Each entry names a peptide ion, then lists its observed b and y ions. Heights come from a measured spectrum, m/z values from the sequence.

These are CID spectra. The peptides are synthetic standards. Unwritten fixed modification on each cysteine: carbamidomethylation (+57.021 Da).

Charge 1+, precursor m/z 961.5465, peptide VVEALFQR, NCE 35
303.178, 2% "y2"
328.187, 3% "b3"
399.224, 9% "b4"
450.246, 3% "y3"
512.308, 7% "b5"
563.330, 7% "y4"
634.367, 100% "y5"
659.376, 3% "b6"
763.410, 3% "y6"
787.435, 2% "b7"
862.478, 2% "y7"

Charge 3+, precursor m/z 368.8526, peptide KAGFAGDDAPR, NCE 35
136.589, 3% "y2(2+)"
172.108, 5% "y3(2+)"
175.119, 3% "y1"
200.139, 6% "b2"
229.622, 26% "y4(2+)"
238.137, 13% "b5(2+)"
257.161, 2% "b3"
266.648, 21% "b6(2+)"
272.172, 100% "y2"
287.135, 46% "y5(2+)"
315.646, 44% "y6(2+)"
324.161, 89% "b7(2+)"
343.209, 45% "y3"
351.164, 12% "y7(2+)"
381.674, 71% "b8(2+)"
404.229, 29% "b4"
417.193, 45% "b9(2+)"
453.209, 4% "y9(2+)"
458.236, 71% "y4"
465.719, 6% "b10(2+)"
475.266, 58% "b5"
488.728, 2% "y10(2+)"
532.288, 33% "b6"
573.263, 11% "y5"
630.284, 6% "y6"
647.315, 18% "b7"
762.342, 5% "b8"

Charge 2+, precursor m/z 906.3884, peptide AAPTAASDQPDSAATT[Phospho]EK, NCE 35
276.155, 1% "y2"
341.182, 2% "b4"
412.219, 4% "b5"
457.169, 3% "y3"
483.256, 8% "b6"
558.217, 4% "y4"
570.288, 4% "b7"
629.254, 10% "y5"
685.315, 6% "b8"
700.291, 4% "y6"
736.301, 2% "y14(2+)"
786.825, 8% "y15(2+)"
787.323, 7% "y7"
813.374, 22% "b9"
835.351, 100% "y16(2+)"
870.870, 2% "y17(2+)"
999.403, 45% "y9"
1025.453, 4% "b11"
1112.485, 2% "b12"
1127.462, 2% "y10"
1183.523, 5% "b13"
1242.489, 13% "y11"
1254.560, 7% "b14"
1329.521, 20% "y12"
1355.607, 3% "b15"
1400.558, 9% "y13"
1471.595, 2% "y14"
1665.664, 2% "b17"

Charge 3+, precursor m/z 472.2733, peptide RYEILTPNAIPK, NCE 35
147.113, 4% "y1"
244.166, 26% "y2"
320.172, 68% "b2"
338.195, 26% "b5(2+)"
357.250, 3% "y3"
370.719, 49% "y7(2+)"
388.719, 100% "b6(2+)"
427.261, 9% "y8(2+)"
428.287, 15% "y4"
437.245, 3% "b7(2+)"
449.214, 13% "b3"
494.267, 1% "b8(2+)"
529.785, 9% "b9(2+)"
542.330, 7% "y5"
562.298, 34% "b4"
586.327, 39% "b10(2+)"
629.856, 3% "y11(2+)"
634.854, 4% "b11(2+)"
639.382, 83% "y6"
675.382, 34% "b5"
740.430, 26% "y7"
776.430, 25% "b6"